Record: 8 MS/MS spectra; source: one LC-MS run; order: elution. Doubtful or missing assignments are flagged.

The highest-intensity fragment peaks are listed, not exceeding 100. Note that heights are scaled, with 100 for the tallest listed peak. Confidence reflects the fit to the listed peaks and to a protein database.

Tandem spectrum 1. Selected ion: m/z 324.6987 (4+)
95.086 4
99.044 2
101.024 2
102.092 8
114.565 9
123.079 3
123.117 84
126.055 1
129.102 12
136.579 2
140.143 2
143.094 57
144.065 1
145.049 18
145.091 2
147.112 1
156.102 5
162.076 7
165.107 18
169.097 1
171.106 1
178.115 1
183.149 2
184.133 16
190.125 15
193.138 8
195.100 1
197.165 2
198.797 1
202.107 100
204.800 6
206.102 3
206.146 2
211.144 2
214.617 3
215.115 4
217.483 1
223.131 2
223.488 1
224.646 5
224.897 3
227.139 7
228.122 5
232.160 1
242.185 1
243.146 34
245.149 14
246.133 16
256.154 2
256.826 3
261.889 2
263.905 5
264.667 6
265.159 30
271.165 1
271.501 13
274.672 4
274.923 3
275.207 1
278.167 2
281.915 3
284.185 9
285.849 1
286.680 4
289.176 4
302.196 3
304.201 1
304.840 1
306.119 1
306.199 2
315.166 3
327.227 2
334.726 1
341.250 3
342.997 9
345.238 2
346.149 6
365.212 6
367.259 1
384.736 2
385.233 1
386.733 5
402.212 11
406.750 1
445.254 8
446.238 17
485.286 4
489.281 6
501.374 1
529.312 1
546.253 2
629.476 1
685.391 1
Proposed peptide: no peptide assigned

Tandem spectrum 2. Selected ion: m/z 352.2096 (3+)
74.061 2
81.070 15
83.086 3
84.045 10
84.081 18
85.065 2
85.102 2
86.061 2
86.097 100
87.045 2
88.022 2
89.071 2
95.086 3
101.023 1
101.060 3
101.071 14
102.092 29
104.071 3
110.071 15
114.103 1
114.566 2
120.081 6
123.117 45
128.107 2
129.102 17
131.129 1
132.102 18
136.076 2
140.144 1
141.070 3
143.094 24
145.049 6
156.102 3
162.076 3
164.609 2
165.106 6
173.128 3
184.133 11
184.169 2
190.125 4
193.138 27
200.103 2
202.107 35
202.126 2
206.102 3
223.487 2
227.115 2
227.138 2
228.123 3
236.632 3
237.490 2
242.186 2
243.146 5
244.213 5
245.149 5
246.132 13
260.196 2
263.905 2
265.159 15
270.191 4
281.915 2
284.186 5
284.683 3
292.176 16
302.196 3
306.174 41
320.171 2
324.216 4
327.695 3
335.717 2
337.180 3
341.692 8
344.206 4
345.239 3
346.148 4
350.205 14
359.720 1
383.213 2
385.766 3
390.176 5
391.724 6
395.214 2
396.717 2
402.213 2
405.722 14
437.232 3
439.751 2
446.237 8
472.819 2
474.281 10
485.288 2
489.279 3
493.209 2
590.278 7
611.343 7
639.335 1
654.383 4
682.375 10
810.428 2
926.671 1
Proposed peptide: RLFGHAQLI
Match probability: 99%
Mods: none
Molecular formula: C49H79N15O11
Error: -1.3 ppm
Ions assigned: y1 (132.10), b2 (270.19), b4 (474.28), b5 (611.34), b5 2+ (306.17), b6 (682.38), b6 2+ (341.69), b7 (810.43), b7 2+ (405.72), b7-H2O 2+ (396.72), a6 (654.38), immonium Q-NH3 (84.05), immonium L/I (86.10), immonium Q (101.07), immonium H (110.07), immonium F (120.08)

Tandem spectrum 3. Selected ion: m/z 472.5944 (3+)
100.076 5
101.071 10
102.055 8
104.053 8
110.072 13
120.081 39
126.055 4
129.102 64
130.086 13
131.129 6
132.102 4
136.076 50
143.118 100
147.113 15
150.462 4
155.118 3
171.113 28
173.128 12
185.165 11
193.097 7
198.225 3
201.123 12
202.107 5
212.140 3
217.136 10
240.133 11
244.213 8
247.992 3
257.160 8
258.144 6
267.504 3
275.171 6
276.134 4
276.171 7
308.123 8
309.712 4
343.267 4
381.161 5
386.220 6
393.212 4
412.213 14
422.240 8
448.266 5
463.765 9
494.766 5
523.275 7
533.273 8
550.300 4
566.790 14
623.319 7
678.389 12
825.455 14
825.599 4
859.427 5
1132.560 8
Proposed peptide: AVLSGYFKQFQK
Match probability: 99%
Mods: none
Molecular formula: C68H102N16O17
Error: +0.3 ppm
Ions assigned: y1 (147.11), y2 (275.17), y3 (422.24), y4 (550.30), y5 (678.39), y6 (825.46), y7 2+ (494.77), y8 2+ (523.28), y9 2+ (566.79), b2 (171.11), y1-H2O (129.10), y1-NH3 (130.09), y2-H2O (257.16), y2-NH3 (258.14), y4-NH3 (533.27), a2 (143.12), LS-CO internal (173.13), LS internal (201.12), QF internal (276.13), FK internal (276.17), SGY internal (308.12), immonium Q (101.07), immonium F (120.08), immonium Y (136.08)

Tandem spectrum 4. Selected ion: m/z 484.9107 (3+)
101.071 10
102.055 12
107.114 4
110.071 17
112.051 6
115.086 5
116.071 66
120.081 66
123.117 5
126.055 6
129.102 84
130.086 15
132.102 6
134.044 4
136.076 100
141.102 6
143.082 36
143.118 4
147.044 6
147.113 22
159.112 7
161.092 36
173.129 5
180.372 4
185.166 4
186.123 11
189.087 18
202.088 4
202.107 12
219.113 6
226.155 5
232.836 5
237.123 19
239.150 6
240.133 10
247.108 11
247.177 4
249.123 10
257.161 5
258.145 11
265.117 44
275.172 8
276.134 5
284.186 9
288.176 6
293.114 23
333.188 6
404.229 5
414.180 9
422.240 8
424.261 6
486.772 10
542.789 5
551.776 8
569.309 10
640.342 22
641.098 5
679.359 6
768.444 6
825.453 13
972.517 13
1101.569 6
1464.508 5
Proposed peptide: STYEFGKAFFQK
Match probability: 99%
Mods: none
Molecular formula: C70H97N15O19
Error: +1.2 ppm
Ions assigned: y1 (147.11), y2 (275.17), y3 (422.24), y4 (569.31), y5 (640.34), y6 (768.44), y7 (825.45), y8 (972.52), y8 2+ (486.77), y9 (1101.57), b2 (189.09), y1-H2O (129.10), y1-NH3 (130.09), y2-H2O (257.16), y2-NH3 (258.15), y3-H2O (404.23), a2 (161.09), GK internal (186.12), AF internal (219.11), TY-CO internal (237.12), TY-H2O internal (247.11), TY internal (265.12), FQ internal (276.13), YE internal (293.11), immonium Q (101.07), immonium E (102.06), immonium F (120.08), immonium Y (136.08)

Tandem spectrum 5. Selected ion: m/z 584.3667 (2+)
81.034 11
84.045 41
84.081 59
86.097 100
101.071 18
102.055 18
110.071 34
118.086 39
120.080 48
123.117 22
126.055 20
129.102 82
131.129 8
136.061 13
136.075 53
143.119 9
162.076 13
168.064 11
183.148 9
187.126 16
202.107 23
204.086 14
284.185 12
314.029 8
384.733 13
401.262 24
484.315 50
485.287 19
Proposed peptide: no peptide assigned

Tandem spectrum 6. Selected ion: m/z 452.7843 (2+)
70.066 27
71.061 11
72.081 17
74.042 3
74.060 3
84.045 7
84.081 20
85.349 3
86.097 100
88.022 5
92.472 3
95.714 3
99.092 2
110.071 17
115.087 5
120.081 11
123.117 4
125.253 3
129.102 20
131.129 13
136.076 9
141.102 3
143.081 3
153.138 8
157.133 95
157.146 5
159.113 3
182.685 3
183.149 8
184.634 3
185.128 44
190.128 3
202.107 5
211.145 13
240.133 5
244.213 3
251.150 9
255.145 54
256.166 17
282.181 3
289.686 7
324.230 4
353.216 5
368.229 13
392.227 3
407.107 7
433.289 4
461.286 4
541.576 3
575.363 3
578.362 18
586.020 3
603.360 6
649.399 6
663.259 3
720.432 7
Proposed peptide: AIAAPILHV
Match probability: 80%
Ions assigned: y2 (255.15), y3 (368.23), y5 (578.36), y5 2+ (289.69), y6 (649.40), y7 (720.43), b2 (185.13), b3 (256.17), a2 (157.13), AA-CO internal (115.09), AA internal (143.08), PI-CO internal (183.15), PI internal (211.15), AAP internal (240.13), LH internal (251.15), API internal (282.18), PIL internal (324.23), IAAP internal (353.22), PILH internal (461.29), immonium P (70.07), immonium V (72.08), immonium L/I (86.10), immonium H (110.07)

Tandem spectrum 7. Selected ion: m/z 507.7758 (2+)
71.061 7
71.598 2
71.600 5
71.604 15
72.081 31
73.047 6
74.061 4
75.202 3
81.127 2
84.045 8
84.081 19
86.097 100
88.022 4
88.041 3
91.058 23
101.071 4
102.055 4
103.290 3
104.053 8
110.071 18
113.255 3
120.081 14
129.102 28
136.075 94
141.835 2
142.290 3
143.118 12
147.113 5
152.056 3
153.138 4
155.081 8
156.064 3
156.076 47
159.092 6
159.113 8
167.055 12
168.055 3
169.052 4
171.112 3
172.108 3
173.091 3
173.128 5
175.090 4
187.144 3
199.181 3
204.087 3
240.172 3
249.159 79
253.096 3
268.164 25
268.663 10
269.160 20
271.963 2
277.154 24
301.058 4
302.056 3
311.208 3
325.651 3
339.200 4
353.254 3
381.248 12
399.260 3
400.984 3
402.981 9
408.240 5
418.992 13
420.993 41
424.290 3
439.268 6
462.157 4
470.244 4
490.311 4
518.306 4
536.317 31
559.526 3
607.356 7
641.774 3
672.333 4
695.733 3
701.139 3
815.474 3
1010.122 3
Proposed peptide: YIMAPGLLH
Match probability: 99%
Mods: none
Molecular formula: C48H75N11O11S
Error: +0.2 ppm
Ions assigned: y1 (156.08), y2 (269.16), y4 (439.27), y5 (536.32), y5 2+ (268.66), y6 (607.36), b2 (277.15), a2 (249.16), GL-CO internal (143.12), PG internal (155.08), GL internal (171.11), PGL internal (268.16), APGL internal (339.20), PGLL internal (381.25), immonium L/I (86.10), immonium M (104.05), immonium H (110.07), immonium Y (136.08)

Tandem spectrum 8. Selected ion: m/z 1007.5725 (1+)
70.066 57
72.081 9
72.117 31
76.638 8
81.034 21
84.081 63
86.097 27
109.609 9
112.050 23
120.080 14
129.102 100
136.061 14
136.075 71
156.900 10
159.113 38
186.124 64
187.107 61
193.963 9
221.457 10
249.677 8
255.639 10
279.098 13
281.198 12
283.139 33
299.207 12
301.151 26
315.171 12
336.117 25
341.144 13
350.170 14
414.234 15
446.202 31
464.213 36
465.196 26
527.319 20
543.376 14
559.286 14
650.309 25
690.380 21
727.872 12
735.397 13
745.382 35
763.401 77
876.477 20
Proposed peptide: SVYDGKLLI
Match probability: 98%
Mods: none
Molecular formula: C47H78N10O14
Error: -4.6 ppm
Ions assigned: y5 (543.38), b2 (187.11), b3 (350.17), b4 (465.20), b6 (650.31), b7 (763.40), b8 (876.48), b7-H2O (745.38), a2 (159.11), a7 (735.40), GKL internal (299.21), DGK internal (301.15), YDG internal (336.12), DGKL internal (414.23), YDGK internal (464.21), immonium V (72.08), immonium K-NH3 (84.08), immonium L/I (86.10), immonium Y (136.08)

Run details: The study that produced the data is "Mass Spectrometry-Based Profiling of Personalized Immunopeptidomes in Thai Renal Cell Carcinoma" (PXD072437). Sample source (organism): Homo sapiens. Conditions of this sample: material: kidney tumour tissue; clinical group: renal cell carcinoma; extract: HLA class I immunopeptides (W6/32 immunoprecipitation); fraction: 6. These peptides were analyzed without prior protease digestion. Instrument of acquisition: Q Exactive HF.